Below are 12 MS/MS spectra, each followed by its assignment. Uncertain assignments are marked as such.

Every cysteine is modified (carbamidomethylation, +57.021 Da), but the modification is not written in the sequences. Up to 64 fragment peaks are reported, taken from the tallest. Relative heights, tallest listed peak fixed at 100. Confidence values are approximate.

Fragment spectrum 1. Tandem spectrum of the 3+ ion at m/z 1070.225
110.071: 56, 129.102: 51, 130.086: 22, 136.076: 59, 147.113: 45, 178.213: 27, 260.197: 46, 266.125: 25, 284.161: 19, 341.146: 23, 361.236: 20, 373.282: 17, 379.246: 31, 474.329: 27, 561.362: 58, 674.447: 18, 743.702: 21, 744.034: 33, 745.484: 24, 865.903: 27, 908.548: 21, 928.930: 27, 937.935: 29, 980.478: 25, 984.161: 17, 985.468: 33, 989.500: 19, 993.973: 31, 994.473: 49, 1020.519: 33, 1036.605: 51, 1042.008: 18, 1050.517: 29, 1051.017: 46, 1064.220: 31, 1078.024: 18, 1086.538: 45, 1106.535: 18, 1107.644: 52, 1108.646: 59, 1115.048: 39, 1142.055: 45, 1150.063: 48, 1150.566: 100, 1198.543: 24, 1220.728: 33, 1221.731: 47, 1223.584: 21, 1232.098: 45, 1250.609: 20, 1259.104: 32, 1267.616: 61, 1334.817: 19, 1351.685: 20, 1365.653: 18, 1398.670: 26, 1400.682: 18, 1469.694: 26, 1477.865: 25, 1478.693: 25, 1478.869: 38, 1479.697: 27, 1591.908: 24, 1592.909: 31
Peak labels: nothing assigned
Possible identities: not identified

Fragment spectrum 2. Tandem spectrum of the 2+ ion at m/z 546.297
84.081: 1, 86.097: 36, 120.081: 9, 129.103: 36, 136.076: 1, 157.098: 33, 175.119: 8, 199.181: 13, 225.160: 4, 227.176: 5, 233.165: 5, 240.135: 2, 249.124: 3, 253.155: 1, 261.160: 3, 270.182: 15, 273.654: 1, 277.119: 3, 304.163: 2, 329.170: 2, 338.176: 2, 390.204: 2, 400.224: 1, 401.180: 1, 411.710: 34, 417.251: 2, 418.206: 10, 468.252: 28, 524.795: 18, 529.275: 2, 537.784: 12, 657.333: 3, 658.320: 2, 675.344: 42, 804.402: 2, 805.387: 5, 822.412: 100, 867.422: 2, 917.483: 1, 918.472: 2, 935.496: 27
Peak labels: y6 at 822.412 | y5 at 675.344 | immonium L/I at 86.097 | y6^2+ at 411.710 | y7^2+ at 468.252 | y7 at 935.496 | y3 at 418.206 | immonium F at 120.081 | y1 at 175.119 | y6-NH3 at 805.387 | internal-IF-CO at 233.165 | internal-IF at 261.160 | internal-FE at 277.119 | y5-H2O at 657.333 | internal-FE-CO at 249.124 | y5-NH3 at 658.320 | y5-H2O^2+ at 329.170 | y4-NH3 at 529.275 | y2 at 304.163 | y5^2+ at 338.176 | y7-NH3 at 918.472 | internal-IFE at 390.204 | y6-H2O at 804.402 | y3-NH3 at 401.180 | y4^2+ at 273.654 | immonium K-NH3 at 84.081 | y7-H2O at 917.483
Possible identities: {"[Acetyl]-IIFEKNER at M+1": "good"}
PTMs: acetylation on the N-terminus | Cleavages seen: 7 of 7

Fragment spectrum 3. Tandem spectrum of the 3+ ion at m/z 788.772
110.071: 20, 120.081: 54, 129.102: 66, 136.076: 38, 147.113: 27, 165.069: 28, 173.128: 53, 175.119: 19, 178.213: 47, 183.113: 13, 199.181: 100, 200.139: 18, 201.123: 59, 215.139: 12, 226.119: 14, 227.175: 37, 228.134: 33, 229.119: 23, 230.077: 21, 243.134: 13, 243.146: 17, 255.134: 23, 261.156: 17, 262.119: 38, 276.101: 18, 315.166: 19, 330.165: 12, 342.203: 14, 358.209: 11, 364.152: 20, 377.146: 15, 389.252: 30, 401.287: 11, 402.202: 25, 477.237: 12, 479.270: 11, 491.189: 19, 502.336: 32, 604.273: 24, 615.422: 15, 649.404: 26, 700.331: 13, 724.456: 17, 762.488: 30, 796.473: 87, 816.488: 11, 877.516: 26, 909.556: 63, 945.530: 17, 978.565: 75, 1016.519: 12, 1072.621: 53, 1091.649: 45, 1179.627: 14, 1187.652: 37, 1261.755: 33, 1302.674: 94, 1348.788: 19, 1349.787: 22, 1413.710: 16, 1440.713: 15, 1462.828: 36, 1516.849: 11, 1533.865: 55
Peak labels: a2 at 199.181 | y8 at 978.565 | y1-H2O at 129.102 | y14 at 1533.865 | immonium F at 120.081 | y9 at 1091.649 | b2 at 227.175 | y13 at 1462.828 | y11 at 1261.755 | y4 at 502.336 | y6 at 762.488 | y3 at 389.252 | y1 at 147.113 | y7 at 877.516 | y12 M+1 at 1349.787 | internal-TDF at 364.152 | internal-DNFN at 491.189 | y12 at 1348.788 | y17-H2O^2+ at 945.530 | internal-DNF at 377.146 | y5 at 615.422 | b3 at 342.203 | b6-NH3 at 700.331 | internal-ITD at 330.165 | internal-ITDF at 477.237 | y14-NH3 at 1516.849
Possible identities: {"ILDNFNIANSGLITDFLLNKK at M+1": "good"}
PTMs: none | Cleavages seen: 14 of 20

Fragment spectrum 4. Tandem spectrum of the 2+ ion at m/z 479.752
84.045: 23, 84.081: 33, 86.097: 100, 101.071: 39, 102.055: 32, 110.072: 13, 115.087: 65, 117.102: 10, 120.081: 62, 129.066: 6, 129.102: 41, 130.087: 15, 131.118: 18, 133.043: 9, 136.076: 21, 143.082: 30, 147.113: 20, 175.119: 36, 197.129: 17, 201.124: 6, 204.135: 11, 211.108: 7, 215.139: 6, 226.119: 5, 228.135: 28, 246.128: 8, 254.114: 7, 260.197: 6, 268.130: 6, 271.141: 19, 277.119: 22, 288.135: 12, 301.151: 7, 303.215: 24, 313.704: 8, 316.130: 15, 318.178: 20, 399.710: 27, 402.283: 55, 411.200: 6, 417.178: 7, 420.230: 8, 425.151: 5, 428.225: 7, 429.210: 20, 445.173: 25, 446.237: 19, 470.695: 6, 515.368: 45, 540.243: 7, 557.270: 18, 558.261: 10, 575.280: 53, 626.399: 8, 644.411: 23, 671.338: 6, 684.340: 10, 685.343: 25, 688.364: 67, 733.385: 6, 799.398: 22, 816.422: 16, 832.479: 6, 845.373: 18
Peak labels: immonium L/I at 86.097 | y6 at 688.364 | y5 at 575.280 | y1-H2O at 129.102 | immonium Q at 101.071 | immonium K-NH3 at 84.081 | immonium E at 102.055 | y7-H2O^2+ at 399.710 | immonium E-H2O at 84.045 | y7-NH3 at 799.398 | y1 at 147.113 | y4-NH3 at 429.210 | y3 at 318.178 | y4 at 446.237 | y5-H2O at 557.270 | y7 at 816.422 | y1-NH3 at 130.087 | y2 at 204.135 | y4-H2O at 428.225 | y3-NH3 at 301.151 | y6-NH3 at 671.338
Possible identities: {"[Acetyl]-VQIEQNGK at M+1": "good"}
PTMs: acetylation on the N-terminus | Cleavages seen: 7 of 7

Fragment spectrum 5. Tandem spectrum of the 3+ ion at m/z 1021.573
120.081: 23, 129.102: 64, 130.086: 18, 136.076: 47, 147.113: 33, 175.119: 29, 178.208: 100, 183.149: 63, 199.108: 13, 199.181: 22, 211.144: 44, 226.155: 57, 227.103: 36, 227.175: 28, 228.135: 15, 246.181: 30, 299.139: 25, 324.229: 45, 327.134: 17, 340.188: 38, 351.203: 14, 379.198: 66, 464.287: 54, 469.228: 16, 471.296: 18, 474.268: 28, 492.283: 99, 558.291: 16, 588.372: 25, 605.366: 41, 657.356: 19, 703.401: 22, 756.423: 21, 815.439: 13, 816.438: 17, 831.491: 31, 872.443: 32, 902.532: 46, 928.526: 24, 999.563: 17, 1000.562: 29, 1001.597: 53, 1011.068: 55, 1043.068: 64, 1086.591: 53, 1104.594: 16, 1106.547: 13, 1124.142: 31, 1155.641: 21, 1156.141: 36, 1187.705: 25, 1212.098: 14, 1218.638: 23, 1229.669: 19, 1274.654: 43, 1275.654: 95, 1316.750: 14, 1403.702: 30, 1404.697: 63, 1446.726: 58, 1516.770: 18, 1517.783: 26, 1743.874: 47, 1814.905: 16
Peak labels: nothing assigned
Possible identities: unknown

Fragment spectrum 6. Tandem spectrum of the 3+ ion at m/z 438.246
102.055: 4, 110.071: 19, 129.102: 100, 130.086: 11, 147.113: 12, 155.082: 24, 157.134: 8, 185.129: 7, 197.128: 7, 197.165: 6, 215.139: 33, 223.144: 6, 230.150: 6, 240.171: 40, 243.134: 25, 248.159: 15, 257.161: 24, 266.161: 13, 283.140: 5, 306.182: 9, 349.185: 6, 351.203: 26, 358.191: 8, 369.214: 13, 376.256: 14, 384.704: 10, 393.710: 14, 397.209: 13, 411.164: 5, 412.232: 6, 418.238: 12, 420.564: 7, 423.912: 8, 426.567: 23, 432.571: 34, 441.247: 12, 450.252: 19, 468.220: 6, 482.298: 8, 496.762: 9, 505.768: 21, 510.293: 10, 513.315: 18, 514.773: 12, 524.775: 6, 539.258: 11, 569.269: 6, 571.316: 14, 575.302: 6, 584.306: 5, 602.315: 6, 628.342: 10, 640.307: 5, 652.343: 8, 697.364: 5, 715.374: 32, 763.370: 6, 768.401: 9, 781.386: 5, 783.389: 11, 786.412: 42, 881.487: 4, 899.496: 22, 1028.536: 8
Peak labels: nothing assigned
Possible identities: no reliable match

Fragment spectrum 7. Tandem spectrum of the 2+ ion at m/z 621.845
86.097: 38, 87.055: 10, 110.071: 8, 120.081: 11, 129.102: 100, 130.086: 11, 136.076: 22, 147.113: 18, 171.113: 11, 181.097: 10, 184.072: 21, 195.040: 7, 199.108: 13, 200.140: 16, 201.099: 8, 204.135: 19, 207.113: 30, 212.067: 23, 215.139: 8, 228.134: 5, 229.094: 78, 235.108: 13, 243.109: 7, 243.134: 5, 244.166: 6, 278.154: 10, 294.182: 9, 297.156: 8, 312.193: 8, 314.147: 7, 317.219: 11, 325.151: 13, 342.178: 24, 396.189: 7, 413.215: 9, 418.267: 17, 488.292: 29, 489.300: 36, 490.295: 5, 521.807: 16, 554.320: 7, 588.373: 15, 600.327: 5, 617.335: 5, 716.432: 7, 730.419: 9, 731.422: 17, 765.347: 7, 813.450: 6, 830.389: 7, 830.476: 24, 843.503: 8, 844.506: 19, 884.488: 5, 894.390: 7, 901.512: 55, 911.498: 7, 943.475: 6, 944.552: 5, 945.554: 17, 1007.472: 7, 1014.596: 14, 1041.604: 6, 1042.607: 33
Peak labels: y1-H2O at 129.102 | immonium L/I at 86.097 | y5 at 489.300 | y2 at 204.135 | y1 at 147.113 | y4 at 418.267 | y6 at 588.373 | y3 at 317.219 | y1-NH3 at 130.086 | immonium N at 87.055 | y7 at 716.432 | y5 M+1 at 490.295
Possible identities: {"[Acetyl]-NIAWQVATLGK": "firm"}
PTMs: acetylation on the N-terminus | Cleavages seen: 7 of 10

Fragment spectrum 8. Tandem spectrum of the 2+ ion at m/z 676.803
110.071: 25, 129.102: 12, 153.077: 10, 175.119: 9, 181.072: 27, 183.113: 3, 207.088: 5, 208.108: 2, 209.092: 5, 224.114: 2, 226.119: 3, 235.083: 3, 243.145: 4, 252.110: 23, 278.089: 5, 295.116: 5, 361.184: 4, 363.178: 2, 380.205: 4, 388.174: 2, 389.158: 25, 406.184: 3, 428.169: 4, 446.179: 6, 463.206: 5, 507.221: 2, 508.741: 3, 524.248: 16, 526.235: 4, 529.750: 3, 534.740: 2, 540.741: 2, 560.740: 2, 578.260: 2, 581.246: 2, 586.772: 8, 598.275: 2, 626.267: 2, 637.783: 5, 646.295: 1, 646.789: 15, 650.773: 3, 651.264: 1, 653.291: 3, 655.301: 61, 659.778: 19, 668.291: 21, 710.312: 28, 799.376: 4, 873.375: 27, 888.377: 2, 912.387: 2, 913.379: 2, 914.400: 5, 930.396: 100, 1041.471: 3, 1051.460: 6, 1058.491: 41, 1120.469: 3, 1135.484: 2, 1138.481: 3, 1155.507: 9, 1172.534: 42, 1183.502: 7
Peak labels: y8 at 930.396 | y10 at 1172.534 | y9 at 1058.491 | y6 at 710.312 | y7 at 873.375 | immonium H at 110.071 | y4 at 524.248 | y1 at 175.119 | y10-NH3 at 1155.507 | y10^2+ at 586.772 | internal-NK at 243.145 | y3 at 361.184 | y5 at 653.291 | y9^2+ at 529.750 | y9-NH3 at 1041.471 | y8-NH3 at 913.379 | y10-NH3^2+ at 578.260 | y8-H2O at 912.387 | y4-NH3 at 507.221
Possible identities: {"[Acetyl]-HNKGYGEYGER at M+1": "good"}
PTMs: acetylation on the N-terminus | Cleavages seen: 9 of 10

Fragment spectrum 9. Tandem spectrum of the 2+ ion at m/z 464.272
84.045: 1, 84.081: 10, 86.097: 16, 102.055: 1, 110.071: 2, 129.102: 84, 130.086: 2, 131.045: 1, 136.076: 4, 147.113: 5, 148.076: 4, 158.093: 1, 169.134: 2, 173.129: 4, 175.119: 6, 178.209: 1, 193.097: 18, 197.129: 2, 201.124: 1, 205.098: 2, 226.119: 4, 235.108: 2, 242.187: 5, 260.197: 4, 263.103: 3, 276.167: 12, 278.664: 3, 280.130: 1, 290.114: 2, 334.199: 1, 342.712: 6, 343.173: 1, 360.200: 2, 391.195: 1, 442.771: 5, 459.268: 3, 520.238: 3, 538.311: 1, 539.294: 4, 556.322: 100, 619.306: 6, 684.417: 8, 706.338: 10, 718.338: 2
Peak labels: y5 at 556.322 | immonium L/I at 86.097 | immonium K-NH3 at 84.081 | y6 at 684.417 | y6^2+ at 342.712 | y1 at 175.119 | internal-LK at 242.187 | y5-NH3 at 539.294 | y4 at 459.268 | y5^2+ at 278.664 | y3 at 360.200 | internal-PV-CO at 169.134 | internal-PV at 197.129 | a1 at 102.055 | y1-NH3 at 158.093 | y3-NH3 at 343.173 | y6-NH3^2+ at 334.199
Possible identities: {"[Acetyl]-SLKPVANR at M+1": "good"}
PTMs: acetylation on the N-terminus | Cleavages seen: 5 of 7

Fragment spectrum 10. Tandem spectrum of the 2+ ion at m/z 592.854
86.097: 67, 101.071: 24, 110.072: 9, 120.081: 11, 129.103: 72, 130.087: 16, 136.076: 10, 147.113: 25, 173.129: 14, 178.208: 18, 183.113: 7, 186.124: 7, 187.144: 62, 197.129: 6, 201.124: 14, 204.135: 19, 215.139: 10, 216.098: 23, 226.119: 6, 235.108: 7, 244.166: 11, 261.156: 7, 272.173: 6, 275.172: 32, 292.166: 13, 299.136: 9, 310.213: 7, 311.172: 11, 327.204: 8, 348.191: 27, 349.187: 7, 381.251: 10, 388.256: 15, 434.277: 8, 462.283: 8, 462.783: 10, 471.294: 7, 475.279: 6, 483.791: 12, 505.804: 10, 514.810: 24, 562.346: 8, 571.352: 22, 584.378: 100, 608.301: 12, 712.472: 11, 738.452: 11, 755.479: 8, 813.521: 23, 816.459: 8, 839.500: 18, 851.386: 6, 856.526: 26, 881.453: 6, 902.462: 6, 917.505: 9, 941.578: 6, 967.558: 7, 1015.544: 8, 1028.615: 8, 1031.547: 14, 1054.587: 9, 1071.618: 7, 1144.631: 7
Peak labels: y6 at 584.378 | y1-H2O at 129.103 | immonium L/I at 86.097 | y3 at 275.172 | y1 at 147.113 | immonium Q at 101.071 | y10^2+ at 514.810 | internal-SQ at 216.098 | y8 at 813.521 | y2 at 204.135 | y1-NH3 at 130.087 | y4 at 388.256 | y7 at 712.472 | y5^2+ at 244.166 | y10-H2O^2+ at 505.804 | a2 at 215.139 | internal-PVIA at 381.251 | y9-NH3^2+ at 462.783 | internal-TKP at 327.204 | y10 at 1028.615 | y9^2+ at 471.294 | y2-H2O at 186.124 | internal-PVI at 310.213 | y9 at 941.578 | internal-PV at 197.129
Possible identities: {"[Acetyl]-ISQTKPVIAGK at M+1": "good"}
PTMs: acetylation on the N-terminus | Cleavages seen: 10 of 10

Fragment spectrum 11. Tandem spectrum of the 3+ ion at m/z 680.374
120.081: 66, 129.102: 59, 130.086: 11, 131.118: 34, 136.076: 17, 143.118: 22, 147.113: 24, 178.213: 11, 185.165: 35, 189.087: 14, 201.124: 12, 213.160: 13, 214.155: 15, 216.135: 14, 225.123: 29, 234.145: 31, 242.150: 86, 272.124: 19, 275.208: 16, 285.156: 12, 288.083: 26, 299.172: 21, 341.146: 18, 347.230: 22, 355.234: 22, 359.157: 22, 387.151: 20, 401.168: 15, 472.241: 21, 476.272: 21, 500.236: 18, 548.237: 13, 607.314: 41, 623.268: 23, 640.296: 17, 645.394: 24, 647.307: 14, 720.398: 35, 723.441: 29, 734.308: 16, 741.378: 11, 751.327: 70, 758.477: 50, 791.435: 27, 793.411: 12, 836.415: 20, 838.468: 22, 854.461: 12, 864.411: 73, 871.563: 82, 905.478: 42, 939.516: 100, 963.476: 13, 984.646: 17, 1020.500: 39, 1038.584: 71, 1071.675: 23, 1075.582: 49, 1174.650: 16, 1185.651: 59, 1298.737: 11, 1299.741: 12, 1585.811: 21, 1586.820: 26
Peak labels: y8 at 939.516 | b2 at 242.150 | y9 at 1038.584 | immonium F at 120.081 | y1-H2O at 129.102 | y10 at 1185.651 | y6 at 723.441 | b2-NH3 at 225.123 | y14 M+1 at 1586.820 | internal-GDD at 288.083 | y1 at 147.113 | b3 at 355.234 | y7 at 838.468 | y14 at 1585.811 | internal-VGDD at 387.151 | internal-VGD at 272.124 | y2 at 275.208 | a2 at 214.155 | internal-GDDL at 401.168 | y11 M+1 at 1299.741 | y14^2+ at 793.411 | b8 at 854.461 | b7 at 741.378 | y11 at 1298.737 | y1-NH3 at 130.086
Possible identities: {"IQLVGDDLFVTN[Deamidated]TSFLKK": "firm"}
PTMs: deamidation on N12 | Cleavages seen: 11 of 17

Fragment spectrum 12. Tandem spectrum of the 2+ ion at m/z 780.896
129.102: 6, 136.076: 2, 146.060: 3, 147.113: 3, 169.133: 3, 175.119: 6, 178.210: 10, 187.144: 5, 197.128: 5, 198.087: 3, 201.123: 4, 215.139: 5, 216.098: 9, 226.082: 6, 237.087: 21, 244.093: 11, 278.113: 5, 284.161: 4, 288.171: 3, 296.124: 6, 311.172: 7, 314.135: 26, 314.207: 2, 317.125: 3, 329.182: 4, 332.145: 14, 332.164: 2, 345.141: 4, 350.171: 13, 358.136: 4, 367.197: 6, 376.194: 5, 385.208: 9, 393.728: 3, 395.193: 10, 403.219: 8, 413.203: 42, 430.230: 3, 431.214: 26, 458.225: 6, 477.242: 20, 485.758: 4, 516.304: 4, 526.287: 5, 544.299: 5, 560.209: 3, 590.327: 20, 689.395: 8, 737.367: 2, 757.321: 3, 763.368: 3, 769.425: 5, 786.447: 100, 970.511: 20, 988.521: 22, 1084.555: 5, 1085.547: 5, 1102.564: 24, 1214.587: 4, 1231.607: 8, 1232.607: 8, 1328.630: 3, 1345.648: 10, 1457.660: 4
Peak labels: y7 at 786.447 | y9 at 1102.564 | y8 at 988.521 | y5 at 590.327 | y8-H2O at 970.511 | y4 at 477.242 | internal-NE at 244.093 | y11 at 1345.648 | internal-TN at 216.098 | y10 M+1 at 1232.607 | y10 at 1231.607 | y6 at 689.395 | b3-H2O at 311.172 | b4 at 458.225 | y1 at 175.119 | internal-NE-H2O at 226.082 | y7-NH3 at 769.425 | y3 at 376.194 | y9-NH3 at 1085.547 | b2-H2O at 197.128 | a2 at 187.144 | b2 at 215.139 | y9-H2O at 1084.555 | internal-TNE at 345.141 | b3 at 329.182 | y8-H2O^2+ at 485.758 | y10-NH3 at 1214.587 | internal-NEN at 358.136 | y7^2+ at 393.728 | internal-NW[Oxidation] at 317.125 | internal-NENW[Oxidation] at 560.209 | a4 at 430.230 | y11-NH3 at 1328.630 | b6-NH3 at 757.321 | internal-TN-H2O at 198.087 | internal-VLT at 314.207
Possible identities: {"LTNENW[Oxidation]PVLTNSR at M+1": "firm"}
PTMs: oxidation on W6 | Cleavages seen: 10 of 12

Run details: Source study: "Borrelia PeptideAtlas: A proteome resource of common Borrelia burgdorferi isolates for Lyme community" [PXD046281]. This one is from Borreliella burgdorferi.